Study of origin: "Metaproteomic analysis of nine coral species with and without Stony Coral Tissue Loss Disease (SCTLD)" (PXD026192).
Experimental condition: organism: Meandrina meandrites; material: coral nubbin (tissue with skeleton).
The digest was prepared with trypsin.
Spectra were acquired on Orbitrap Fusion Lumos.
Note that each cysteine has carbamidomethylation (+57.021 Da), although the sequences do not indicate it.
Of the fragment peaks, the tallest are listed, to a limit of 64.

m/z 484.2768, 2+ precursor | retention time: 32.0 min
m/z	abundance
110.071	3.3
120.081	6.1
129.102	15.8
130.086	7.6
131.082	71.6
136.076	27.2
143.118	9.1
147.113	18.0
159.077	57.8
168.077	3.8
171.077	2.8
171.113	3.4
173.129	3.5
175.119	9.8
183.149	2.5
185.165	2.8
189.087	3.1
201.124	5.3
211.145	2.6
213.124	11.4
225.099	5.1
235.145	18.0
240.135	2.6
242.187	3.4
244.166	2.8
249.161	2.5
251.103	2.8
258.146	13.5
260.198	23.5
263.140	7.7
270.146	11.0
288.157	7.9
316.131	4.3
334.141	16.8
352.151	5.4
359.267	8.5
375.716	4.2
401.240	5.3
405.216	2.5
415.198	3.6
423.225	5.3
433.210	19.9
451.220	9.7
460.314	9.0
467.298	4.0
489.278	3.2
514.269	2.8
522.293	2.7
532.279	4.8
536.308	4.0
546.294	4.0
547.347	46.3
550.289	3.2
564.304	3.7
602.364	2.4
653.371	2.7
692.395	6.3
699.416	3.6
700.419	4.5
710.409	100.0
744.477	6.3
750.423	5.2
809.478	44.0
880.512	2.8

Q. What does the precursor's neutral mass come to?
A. (m/z − 1.00728) × 2 = 966.539 Da.

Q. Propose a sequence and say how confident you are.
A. SAVYSTVLK (0.99)

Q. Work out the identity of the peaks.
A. {"y1 +K": 147.113, "y2 +L": 260.198, "y3 +V": 359.267, "y4 +T": 460.314, "y5 +S": 547.347, "y6 +Y": 710.409, "y7 +V": 809.478, "y8 +A": 880.512, "b2 +SA": 159.077, "b3 +V": 258.146, "y1-H2O": 129.102, "y1-NH3": 130.086, "y2-H2O": 242.187, "y6-H2O": 692.395, "b3-H2O": 240.135, "a2": 131.082, "internal-AV-CO": 143.118, "internal-ST-H2O": 171.077, "internal-AV": 171.113, "internal-TV-CO": 173.129, "internal-ST": 189.087, "internal-TV": 201.124, "internal-VY-CO": 235.145, "internal-YS": 251.103, "internal-VY": 263.140, "internal-STV-H2O": 270.146, "internal-STV": 288.157, "internal-YST-H2O": 334.141, "internal-YST": 352.151, "internal-STVL": 401.240, "internal-VYST": 451.220, "imm(Y)": 136.076}

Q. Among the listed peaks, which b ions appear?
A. b2 and b3.